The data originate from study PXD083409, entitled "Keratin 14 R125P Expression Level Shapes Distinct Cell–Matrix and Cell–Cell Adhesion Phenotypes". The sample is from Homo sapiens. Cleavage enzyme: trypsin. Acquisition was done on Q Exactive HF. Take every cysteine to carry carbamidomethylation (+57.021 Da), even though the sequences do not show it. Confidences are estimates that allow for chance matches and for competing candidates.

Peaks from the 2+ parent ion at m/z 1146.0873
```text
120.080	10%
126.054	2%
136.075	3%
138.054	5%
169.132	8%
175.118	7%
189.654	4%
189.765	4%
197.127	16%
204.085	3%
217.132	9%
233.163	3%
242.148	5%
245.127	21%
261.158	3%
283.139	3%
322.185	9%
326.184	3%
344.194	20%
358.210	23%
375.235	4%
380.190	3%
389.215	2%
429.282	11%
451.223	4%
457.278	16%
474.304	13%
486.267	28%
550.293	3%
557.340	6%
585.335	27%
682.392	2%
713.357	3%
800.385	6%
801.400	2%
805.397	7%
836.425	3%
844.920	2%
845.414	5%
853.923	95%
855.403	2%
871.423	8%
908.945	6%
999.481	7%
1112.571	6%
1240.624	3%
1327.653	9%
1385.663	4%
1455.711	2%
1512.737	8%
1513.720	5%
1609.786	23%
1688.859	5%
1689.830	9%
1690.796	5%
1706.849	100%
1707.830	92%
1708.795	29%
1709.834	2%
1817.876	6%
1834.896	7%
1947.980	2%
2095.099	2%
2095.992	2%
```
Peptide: VPFLQPPGQSQLQASYVEFR
Estimated confidence: highly likely, 90%
Formula: C106H159N27O30
Mass error: -6.4 ppm
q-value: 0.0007
From protein: Isoform 1 of Laminin subunit alpha-3 (LAMA3, Q16787-1)
Protein positions: 35-54
Taxon: Homo sapiens
Neutral mass: 2290.160 Da
Assignments: 1706.849 y15; 853.923 y15 2+; 486.267 internal-PFLQ; 585.335 b5; 1609.786 y14; 358.210 internal-PFL; 245.127 internal-PF; 344.194 b3; 197.127 b2; 457.278 b4; 429.282 a4; 120.080 imm(F); 217.132 internal-PF-CO; 322.185 y2; 1327.653 y11; 169.132 a2; 1512.737 y13; 871.423 y7; 805.397 y14 2+; 1834.896 y16; 175.118 y1; 999.481 y8; 1817.876 y16-NH3; 800.385 y6; 557.340 a5; 1112.571 y9; 908.945 y16-H2O 2+; 242.148 internal-LQ; 845.414 y15-NH3 2+; 451.223 y3; 380.190 internal-QPPG; 326.184 b3-H2O; 233.163 internal-FL-CO; 261.158 internal-FL; 283.139 internal-PGQ; 713.357 y5; 136.075 imm(Y); 550.293 y4; 1240.624 y10; 389.215 internal-FLQ; 682.392 b6; 844.920 y15-H2O 2+; 1455.711 y12; 1947.980 y17